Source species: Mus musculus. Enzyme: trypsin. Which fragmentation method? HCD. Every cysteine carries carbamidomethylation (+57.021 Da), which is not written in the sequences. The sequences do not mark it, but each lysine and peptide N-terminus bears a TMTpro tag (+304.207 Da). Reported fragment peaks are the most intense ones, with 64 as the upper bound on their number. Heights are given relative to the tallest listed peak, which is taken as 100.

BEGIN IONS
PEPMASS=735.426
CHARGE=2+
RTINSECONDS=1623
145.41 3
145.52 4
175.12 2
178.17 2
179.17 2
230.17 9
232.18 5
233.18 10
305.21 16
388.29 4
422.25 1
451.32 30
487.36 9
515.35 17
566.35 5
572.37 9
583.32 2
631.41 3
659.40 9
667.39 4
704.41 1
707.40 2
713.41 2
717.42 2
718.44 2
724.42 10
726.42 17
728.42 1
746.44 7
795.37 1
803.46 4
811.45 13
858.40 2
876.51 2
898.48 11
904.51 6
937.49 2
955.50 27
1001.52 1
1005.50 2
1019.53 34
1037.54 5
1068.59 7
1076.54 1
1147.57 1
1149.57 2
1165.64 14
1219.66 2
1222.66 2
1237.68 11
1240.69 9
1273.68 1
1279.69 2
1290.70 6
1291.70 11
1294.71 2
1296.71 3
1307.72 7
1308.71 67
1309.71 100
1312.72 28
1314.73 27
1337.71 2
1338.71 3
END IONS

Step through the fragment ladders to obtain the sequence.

Given a precursor m/z of 735.426 and a charge of 2+, the neutral mass equals 1468.837 Da.

y series | from C-terminus | start H2O + H+ (19.018):
y1 451.32: +432.30 = K(+304.21)
y2 566.35: +115.03 = D
y3 667.39: +101.04 = T
y4 724.42: +57.03 = G
y5 811.45: +87.03 = S
y6 898.48: +87.03 = S
y7 955.50: +57.02 = G
y8 1068.59: +113.09 = L/I
Between the last y ion and the whole peptide (MH+): 401.25 = P with the terminal +304.21

b series, N-terminal residue first, counted from a proton (1.007):
b2 515.35: +514.34 = a gap that may be L/I + P, after taking off the terminal +304.21 (this step gives no order)
b3 572.37: +57.02 = G
b4 659.40: +87.03 = S
b5 746.44: +87.04 = S
b6 803.46: +57.02 = G
b7 904.51: +101.05 = T
b8 1019.53: +115.02 = D
The whole peptide (MH+ - H2O) lies 432.30 above the last b ion, matching K(+304.21)

Match = PLGSSGTDK, mass (calc.) = 1468.838 Da. The steps do not tell L from I, so the letters chosen there are not shown by the ladders.

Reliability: 0.99
Fragment matches: whole tag 305.21, y1 451.32, a2 487.36, b2 515.35, y2 566.35, b3 572.37, a4 631.41, b4 659.40, y3 667.39, a5 718.44, y4 724.42, precursor-H2O^2 726.42, b5-H2O 728.42, b5 746.44, b6 803.46, y5 811.45, a7 876.51, y6 898.48, b7 904.51, y7-H2O 937.49, y7 955.50, b8-H2O 1001.52, b8 1019.53, y8 1068.59